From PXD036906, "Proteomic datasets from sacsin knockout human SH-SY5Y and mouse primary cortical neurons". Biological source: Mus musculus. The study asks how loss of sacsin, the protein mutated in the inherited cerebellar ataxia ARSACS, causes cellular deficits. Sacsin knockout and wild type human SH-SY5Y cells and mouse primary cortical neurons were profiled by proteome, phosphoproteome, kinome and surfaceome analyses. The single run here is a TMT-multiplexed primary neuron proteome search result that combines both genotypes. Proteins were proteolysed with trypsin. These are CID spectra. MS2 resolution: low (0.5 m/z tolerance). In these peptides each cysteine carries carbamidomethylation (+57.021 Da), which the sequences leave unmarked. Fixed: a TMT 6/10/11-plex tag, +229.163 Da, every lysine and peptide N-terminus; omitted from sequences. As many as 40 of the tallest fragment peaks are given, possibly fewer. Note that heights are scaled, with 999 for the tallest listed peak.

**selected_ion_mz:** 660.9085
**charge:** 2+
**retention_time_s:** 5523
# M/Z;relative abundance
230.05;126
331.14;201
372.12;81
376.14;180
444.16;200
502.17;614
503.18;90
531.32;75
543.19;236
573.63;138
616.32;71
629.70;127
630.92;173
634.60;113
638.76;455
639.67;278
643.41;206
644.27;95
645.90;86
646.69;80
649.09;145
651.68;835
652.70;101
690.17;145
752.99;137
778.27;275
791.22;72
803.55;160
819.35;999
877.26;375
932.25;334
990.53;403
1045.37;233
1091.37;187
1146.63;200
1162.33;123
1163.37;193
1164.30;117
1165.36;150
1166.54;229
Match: TIVFELLTR (0.99)
Formula: C59[13C]4H106N13[15N]O16; Monoisotopic mass: 1319.8016 Da; Precursor error: +0.7 ppm; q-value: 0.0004; Protein match: Dual specificity calcium/calmodulin-dependent 3',5'-cyclic nucleotide phosphodiesterase 1B (Pde1b, Q01065); Protein positions: 181-189; Organism: Mus musculus; Order not shown by the fragments: none
Fragment assignments:
819.35,b5
651.68,precursor-H2O(2+)
502.17,y4
990.53,y8
877.26,y7
932.25,b6
778.27,y6
543.19,b3
1045.37,b7
331.14,b1
1146.63,b8
444.16,b2
690.17,b4
503.18,y4 13C
372.12,y3-NH3
791.22,a5